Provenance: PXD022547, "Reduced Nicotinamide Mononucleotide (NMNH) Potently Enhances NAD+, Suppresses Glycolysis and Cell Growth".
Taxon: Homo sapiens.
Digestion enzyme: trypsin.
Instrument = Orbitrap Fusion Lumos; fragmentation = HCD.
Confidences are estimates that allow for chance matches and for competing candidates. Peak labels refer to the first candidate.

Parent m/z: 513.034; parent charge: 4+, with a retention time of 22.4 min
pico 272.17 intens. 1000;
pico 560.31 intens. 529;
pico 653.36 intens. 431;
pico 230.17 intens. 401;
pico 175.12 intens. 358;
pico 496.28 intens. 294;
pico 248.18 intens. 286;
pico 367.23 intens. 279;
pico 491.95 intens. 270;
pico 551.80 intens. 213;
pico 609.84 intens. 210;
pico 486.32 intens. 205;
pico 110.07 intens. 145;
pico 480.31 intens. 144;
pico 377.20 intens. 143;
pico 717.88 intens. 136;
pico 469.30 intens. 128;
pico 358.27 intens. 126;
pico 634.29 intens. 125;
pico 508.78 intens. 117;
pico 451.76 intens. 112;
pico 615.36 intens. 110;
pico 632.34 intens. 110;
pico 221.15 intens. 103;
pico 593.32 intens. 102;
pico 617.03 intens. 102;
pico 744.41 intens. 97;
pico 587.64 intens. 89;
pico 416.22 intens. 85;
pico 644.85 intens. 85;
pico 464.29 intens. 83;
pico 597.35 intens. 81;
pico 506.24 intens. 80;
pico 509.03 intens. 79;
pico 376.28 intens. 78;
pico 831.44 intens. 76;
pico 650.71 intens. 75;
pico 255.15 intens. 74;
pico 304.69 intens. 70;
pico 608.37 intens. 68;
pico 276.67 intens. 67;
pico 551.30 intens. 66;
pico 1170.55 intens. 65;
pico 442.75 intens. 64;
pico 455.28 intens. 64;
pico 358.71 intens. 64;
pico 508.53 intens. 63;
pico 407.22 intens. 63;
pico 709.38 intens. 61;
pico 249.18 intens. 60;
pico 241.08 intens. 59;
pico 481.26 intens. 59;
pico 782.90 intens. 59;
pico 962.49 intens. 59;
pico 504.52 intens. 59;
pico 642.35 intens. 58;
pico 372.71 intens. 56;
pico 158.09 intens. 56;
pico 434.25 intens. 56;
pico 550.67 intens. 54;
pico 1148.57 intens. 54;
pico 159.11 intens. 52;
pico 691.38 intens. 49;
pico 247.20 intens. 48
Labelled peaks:
y_1 +R 175.12
y_3 +AM 377.20
y_4 +E 506.24
y_5 +Q 634.29
y_6^2+ +K(tmt) 496.28
y_7^2+ +Q 560.31
y_8^2+ +V 609.84
y_9^2+ +S 653.36
y_10^2+ +E 717.88
b_2 +K(tmt)Q 486.32
b_3 +E 615.36
b_4 +E 744.41
b_4^2+ 372.71
b_5 +S 831.44
b_5^2+ 416.22
y_1-17 158.09
y_7-18^2+ 551.30
y_7-17^2+ 551.80
y_9-17^2+ 644.85
b_2-17 469.30
b_3-18 597.35
b_5-18^2+ 407.22
p-18^4+ 508.53
p-17^4+ 508.78
whole tag 230.17
p-17^4+ M+1 509.03
Putative peptide: K(tmt)QEESVQK(tmt)QEAMR, 0.95
Mods: a TMT 6/10/11-plex tag on K1 and a TMT 6/10/11-plex tag on K8
Elemental formula: C80[13C]8H151N23[15N]2O28S
Intensity explained: 49%
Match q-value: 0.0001
Observed mass: 2048.107 Da
Residues whose order the peaks leave open: K1-Q2, A11-M12